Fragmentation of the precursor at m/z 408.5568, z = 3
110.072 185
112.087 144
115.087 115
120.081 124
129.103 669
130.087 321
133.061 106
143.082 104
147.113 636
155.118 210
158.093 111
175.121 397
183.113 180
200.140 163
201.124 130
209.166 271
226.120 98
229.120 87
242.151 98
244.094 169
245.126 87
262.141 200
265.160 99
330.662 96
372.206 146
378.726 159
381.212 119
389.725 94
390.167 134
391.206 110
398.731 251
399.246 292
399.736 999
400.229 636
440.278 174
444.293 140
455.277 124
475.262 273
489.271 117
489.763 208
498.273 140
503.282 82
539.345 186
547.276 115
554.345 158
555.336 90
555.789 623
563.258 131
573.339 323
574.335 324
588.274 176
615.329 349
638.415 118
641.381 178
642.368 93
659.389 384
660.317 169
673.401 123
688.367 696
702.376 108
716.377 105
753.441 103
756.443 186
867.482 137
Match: IDQNDVVHRK (secure, 99%)
Modified residues: none | Calculated mass: 1222.6418 Da | Precursor mass error: +5.5 ppm | Explained intensity: 30% | Bonds covered: 8 of 9 | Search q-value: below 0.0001 | Neutral mass: 1222.649 Da | Stretches of unproven order: H8-R9
Fragment ions:
147.113  y(1) +K
440.278  y(3) +HR
539.345  y(4) +V
638.415  y(5) +V
753.441  y(6) +D
867.482  y(7) +N
498.273  y(8)^2 +Q
555.789  y(9)^2 +D
229.120  b(2) +ID
129.103  y(1)-18
130.087  y(1)-17
489.271  y(8)-18^2
489.763  y(8)-17^2
547.276  y(9)-17^2
201.124  a(2)
110.072  imm. H
112.087  imm. R-17
Probably mixed in: AAVVTAQR, 2+, precursor 408.24. Ions: b(2) 143.082, y(1) 175.121, b(3) 242.151, y(4) 475.262, y(5) 574.335, y(6) 673.401

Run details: Species listed for the study: Nitratidesulfovibrio vulgaris str. Hildenborough and Methanococcus maripaludis S2. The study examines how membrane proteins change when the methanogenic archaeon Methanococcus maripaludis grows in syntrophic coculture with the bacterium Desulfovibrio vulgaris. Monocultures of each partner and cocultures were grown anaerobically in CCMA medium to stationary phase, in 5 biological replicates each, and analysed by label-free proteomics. Conditions of this sample: material: whole cells; medium: CCMA medium, anaerobic, 37 °C; time: stationary phase. Proteins were proteolysed with trypsin. Instrument: Orbitrap Exploris 480 (fragmentation by HCD).